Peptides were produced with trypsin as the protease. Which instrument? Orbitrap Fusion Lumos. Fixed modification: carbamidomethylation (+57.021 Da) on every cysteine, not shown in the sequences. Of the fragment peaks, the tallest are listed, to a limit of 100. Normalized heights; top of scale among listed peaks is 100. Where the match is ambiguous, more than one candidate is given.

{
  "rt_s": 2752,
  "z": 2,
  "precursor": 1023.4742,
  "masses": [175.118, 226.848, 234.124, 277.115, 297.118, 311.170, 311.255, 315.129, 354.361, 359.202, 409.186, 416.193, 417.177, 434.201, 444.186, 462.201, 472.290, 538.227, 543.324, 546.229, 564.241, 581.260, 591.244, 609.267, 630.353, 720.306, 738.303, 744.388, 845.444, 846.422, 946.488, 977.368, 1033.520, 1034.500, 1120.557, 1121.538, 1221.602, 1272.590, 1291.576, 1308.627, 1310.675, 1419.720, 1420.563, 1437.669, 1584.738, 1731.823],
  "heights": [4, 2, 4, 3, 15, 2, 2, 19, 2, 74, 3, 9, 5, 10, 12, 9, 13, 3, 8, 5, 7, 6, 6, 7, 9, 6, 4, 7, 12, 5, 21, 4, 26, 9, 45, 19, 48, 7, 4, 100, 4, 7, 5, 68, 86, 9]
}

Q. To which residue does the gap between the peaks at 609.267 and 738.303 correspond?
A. For a gap of 129.036, the match is glutamate (E), with residue mass 129.043.

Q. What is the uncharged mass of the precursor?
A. It comes to 2044.934 Da, via (m/z − 1.00728) × 2.

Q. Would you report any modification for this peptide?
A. No, none to report.

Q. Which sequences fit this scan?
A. EANFFESTSSTTNSALPSR, 0.99

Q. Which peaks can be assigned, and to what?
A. 175.118: y1, 277.115: internal FE, 297.118: b3-18, 315.129: b3, 359.202: y3, 409.186: internal NFF, 434.201: a4, 444.186: b4-18, 462.201: b4, 472.290: y4, 538.227: internal NFFE, 543.324: y5, 591.244: b5-18, 609.267: b5, 630.353: y6, 720.306: b6-18, 738.303: b6, 744.388: y7, 845.444: y8, 946.488: y9, 1033.520: y10, 1120.557: y11, 1221.602: y12, 1308.627: y13, 1437.669: y14, 1584.738: y15, 1731.823: y16

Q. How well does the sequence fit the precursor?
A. Calc. m/z 1023.4742, error 0.0 ppm.

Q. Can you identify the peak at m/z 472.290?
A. Peak at m/z 472.290, assigned y4: the last 4 residues (LPSR), charge 1+.

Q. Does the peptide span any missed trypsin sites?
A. Count: 0.